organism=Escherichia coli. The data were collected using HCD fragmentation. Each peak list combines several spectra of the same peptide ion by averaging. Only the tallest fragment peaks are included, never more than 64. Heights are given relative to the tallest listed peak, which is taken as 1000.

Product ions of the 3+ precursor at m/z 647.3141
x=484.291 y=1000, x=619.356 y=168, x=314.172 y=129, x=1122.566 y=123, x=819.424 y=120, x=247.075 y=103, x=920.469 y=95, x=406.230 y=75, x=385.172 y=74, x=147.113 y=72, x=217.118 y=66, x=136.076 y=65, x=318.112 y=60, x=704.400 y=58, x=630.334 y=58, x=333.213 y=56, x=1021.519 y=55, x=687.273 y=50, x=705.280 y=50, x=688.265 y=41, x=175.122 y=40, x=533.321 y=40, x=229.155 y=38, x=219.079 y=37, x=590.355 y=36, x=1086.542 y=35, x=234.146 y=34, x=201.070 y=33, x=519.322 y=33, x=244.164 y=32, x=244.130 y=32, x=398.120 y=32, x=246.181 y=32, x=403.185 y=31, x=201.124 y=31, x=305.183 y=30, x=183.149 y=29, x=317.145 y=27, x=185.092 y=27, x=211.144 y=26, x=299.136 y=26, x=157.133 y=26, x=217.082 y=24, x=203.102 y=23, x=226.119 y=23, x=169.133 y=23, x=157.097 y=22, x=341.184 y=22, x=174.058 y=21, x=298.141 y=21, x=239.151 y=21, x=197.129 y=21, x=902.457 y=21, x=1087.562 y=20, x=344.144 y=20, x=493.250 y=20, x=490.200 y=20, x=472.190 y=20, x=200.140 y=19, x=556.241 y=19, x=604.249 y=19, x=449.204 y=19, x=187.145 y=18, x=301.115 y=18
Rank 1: MDAATNTITTTN[Deamidated]NALTASK - high
Mods: deamidation on N12
Chemical formula: C78H134N22O33S
Theoretical neutral mass: 1938.9204 Da
Bond coverage: 13 of 18
Residues whose order the peaks leave open: M1-D2, A4-T5, N6-I8, A14-L15
Ion assignments: 147.113: y1, 217.118: y2-NH3, 219.079: a2, 226.119: internal AAT-H2O, 234.146: y2, 244.130: internal AAT, 247.075: b2, 299.136: internal TNT-H2O, 301.115: internal N[Deamidated]NA, 305.183: y3, 317.145: internal TNT, 318.112: b3, 406.230: y4, 472.190: b5-H2O, 490.200: b5, 590.355: y6, 687.273: b7-H2O, 688.265: b7-NH3, 704.400: y7, 819.424: y8, 902.457: y9-H2O, 920.469: y9, 1021.519: y10, 1122.566: y11